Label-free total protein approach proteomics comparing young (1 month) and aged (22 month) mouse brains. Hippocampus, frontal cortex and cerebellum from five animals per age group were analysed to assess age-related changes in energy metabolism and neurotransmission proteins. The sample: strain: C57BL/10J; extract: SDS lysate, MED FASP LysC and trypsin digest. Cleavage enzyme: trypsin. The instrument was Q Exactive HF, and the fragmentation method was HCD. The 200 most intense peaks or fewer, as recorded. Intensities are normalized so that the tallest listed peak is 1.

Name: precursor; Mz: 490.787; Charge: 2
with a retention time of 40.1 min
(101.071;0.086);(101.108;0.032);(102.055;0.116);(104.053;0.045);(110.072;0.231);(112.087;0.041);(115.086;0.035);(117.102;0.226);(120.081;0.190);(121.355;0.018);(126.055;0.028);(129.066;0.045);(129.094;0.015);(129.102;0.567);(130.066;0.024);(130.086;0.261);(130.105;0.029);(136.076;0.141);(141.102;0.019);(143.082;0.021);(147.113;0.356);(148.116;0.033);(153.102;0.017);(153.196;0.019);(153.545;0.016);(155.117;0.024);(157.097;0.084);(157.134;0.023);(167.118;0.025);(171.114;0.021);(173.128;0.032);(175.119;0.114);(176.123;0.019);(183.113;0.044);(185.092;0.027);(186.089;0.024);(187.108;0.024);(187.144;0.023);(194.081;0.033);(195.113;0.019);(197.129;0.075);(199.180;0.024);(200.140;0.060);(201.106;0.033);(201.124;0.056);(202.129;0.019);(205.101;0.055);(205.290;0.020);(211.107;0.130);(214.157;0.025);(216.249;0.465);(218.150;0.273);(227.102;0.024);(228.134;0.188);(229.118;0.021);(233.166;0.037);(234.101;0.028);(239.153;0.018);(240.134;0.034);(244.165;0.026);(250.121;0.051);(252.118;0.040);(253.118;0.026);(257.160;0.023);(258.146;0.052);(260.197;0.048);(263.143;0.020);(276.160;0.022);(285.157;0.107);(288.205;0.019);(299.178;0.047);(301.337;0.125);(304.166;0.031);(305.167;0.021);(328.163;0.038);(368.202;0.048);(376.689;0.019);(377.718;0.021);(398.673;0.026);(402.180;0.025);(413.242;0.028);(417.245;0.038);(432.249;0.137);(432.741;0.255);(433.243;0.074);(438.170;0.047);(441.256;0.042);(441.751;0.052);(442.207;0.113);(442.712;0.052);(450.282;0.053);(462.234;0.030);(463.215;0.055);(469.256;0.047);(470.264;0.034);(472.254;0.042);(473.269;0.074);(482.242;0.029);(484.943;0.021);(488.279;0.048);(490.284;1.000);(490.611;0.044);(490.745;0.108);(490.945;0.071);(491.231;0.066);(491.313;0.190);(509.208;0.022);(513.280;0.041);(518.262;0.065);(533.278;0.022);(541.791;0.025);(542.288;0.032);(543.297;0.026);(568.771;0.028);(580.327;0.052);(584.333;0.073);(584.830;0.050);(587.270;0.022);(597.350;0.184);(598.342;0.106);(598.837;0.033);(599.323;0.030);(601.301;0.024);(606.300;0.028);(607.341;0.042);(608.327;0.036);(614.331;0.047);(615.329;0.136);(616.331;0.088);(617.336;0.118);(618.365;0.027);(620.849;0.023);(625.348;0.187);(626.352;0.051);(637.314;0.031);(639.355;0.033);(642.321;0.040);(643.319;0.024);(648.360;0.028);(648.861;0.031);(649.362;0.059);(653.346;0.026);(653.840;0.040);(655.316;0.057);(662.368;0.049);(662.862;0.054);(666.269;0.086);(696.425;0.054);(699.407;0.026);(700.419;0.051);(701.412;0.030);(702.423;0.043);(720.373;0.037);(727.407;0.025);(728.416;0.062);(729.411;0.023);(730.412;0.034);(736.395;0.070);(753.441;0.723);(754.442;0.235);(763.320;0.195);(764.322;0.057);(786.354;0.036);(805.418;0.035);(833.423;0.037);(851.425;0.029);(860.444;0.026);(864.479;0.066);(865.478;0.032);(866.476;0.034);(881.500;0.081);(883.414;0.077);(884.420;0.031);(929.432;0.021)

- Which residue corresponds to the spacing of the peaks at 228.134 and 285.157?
  Delta = 57.023; match: glycine (G) (residue mass 57.021).

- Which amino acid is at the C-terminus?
  That is lysine (K).

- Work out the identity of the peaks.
  m/z 147.113: y1
m/z 450.282: y3
m/z 597.350: y4
m/z 299.178: y4²⁺
m/z 696.425: y5
m/z 753.441: y6
m/z 881.500: y7
m/z 441.256: y7²⁺
m/z 228.134: b2
m/z 285.157: b3
m/z 129.102: y1-H2O
m/z 130.086: y1-NH3
m/z 580.327: y4-NH3
m/z 864.479: y7-NH3
m/z 432.741: y7-NH3²⁺
m/z 211.107: b2-NH3
m/z 513.280: b5-H2O
m/z 200.140: a2
m/z 257.160: a3
m/z 304.166: int. GVF
m/z 101.071: immonium Q
m/z 101.108: immonium K
m/z 112.087: immonium R-NH3
m/z 120.081: immonium F
m/z 130.105: y1-H2O iso1
m/z 148.116: y1 iso1
m/z 433.243: y7-NH3²⁺ iso1
m/z 754.442: y6 iso1
m/z 865.478: y7-NH3 iso1
m/z 866.476: y7-NH3 iso2

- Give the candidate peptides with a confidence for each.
  VQGVFFRK
Confidence in the match: firm

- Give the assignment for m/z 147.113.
  Identity of m/z 147.113: y1 - the last residue (K), charge 1+.

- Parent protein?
  Acylphosphatase-1 (Acyp1, P56376), residues 18 to 25.

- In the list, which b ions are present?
  b2 and b3.